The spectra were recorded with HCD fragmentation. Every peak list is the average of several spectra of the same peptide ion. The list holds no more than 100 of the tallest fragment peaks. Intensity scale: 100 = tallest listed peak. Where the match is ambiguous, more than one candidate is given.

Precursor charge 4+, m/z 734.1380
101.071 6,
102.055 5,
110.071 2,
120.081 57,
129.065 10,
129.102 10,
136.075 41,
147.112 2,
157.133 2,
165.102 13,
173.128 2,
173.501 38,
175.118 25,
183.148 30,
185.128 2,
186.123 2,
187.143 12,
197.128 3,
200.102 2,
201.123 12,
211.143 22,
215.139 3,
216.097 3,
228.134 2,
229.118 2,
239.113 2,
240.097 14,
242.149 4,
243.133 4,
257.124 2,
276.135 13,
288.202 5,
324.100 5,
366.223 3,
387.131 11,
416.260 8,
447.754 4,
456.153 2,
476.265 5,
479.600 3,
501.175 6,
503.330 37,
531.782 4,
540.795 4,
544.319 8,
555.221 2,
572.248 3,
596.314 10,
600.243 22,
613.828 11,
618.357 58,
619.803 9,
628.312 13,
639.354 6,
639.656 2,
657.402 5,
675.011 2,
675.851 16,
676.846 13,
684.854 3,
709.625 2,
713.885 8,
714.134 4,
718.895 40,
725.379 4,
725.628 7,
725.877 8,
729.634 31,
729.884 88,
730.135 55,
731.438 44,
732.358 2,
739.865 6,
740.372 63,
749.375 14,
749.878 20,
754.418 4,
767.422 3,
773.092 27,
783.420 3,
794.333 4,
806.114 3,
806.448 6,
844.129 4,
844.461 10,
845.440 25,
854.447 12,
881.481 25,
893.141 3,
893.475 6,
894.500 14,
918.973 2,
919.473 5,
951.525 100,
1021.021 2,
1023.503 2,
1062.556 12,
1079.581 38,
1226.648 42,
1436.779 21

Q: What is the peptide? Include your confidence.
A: QQM[Oxidation]NVGTRPINLEPIFQGYIDSLKR
Chance of being right: 99%

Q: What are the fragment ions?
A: a1 101.071, imm. E 102.055, imm. F 120.081, imm. Y 136.075, internal SL-28 173.128, y1 175.118, internal PI-28 183.148, internal SL 201.123, internal PI 211.143, internal LE-28 215.139, internal IN 228.134, internal ID 229.118, b2-18 239.113, b2-17 240.097, internal LE 243.133, b2 257.124, internal FQ 276.135, y6^2+ 366.223, b3-17 387.131, y7^2+ 447.754, y8^2+ 476.265, y12^3+ 479.600, b4-17 501.175, y4 503.330, y9-17^2+ 531.782, b5-17 600.243, y10^2+ 613.828, y5 618.357, b11-17^2+ 619.803, b11^2+ 628.312, b12-18^2+ 675.851, b12^2+ 684.854, y12^2+ 718.895, prec-18^4+ 729.634, prec-17^4+ 729.884, prec-17^4+ isotope 730.135, y6 731.438, b13-18^2+ 740.372, b13^2+ 749.375, b13^2+ isotope 749.878, y20^3+ 773.092, y13^2+ 783.420, y21^3+ 806.114, y21^3+ isotope 806.448, y22^3+ 844.129, y22^3+ isotope 844.461, b15-18^2+ 845.440, b15^2+ 854.447, y23^3+ 893.141, y23^3+ isotope 893.475, y7 894.500, b16-18^2+ 918.973, b16-17^2+ 919.473, y8 951.525, y9-17 1062.556, y9 1079.581, y10 1226.648, y12 1436.779

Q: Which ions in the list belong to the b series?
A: b2, b11, b12, b13 and b15.

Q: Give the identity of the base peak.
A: The ion observed at m/z 951.525 is y8. It represents the last 8 residues (GYIDSLKR), charge 1+.

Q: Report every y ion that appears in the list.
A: y1, y4, y5, y6, y7, y8, y9, y10, y12, y13, y20, y21, y22 and y23.

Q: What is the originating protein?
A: Keratin, type II cytoskeletal 2 epidermal (KRT2, P35908), residues 214 to 238.